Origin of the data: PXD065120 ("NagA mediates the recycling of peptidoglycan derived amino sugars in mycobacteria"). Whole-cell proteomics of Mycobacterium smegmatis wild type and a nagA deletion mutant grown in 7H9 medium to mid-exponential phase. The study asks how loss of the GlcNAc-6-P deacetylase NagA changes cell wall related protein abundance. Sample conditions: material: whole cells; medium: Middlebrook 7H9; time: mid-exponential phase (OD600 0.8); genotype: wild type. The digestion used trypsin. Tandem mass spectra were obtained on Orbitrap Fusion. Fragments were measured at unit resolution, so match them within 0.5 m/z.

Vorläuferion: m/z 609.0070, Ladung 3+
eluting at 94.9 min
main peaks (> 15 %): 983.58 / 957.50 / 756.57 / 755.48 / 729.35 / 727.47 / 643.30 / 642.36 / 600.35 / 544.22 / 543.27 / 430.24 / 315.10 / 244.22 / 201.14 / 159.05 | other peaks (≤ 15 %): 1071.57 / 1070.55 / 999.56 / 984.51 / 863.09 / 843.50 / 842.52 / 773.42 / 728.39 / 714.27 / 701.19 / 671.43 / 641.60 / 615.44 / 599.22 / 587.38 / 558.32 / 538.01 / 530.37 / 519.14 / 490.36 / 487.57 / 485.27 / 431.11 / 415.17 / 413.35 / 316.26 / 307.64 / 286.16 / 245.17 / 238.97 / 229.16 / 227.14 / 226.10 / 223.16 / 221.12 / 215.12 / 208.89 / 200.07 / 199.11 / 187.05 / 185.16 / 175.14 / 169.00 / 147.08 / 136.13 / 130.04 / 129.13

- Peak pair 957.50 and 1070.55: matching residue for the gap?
  Spacing 113.05 -> leucine or isoleucine (L/I), residue mass 113.08.

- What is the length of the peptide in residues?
  The peptide has 17 residues.

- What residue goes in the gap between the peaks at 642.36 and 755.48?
  The two peaks differ by 113.12; this matches leucine or isoleucine (L/I), residue mass 113.08.

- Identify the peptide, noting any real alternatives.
  SRADIVILDIEDAVAPK
Assignment confidence: firm, 99%

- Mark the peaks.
  129.13 is y1-H2O, 147.08 is y1, 226.10 is b2-H2O or y2-H2O, 227.14 is b2-NH3 or y2-NH3, 244.22 is y2, 315.10 is b3 or y3, 430.24 is b4, 431.11 is b4 isotope, 485.27 is y5, 543.27 is b5, 600.35 is y6, 642.36 is b6, 643.30 is b6 isotope, 727.47 is a7, 729.35 is y7, 755.48 is b7, 756.57 is b7 isotope, 842.52 is y8, 843.50 is y8 isotope, 957.50 is y9, 983.58 is b9, 984.51 is b9 isotope, 1070.55 is y10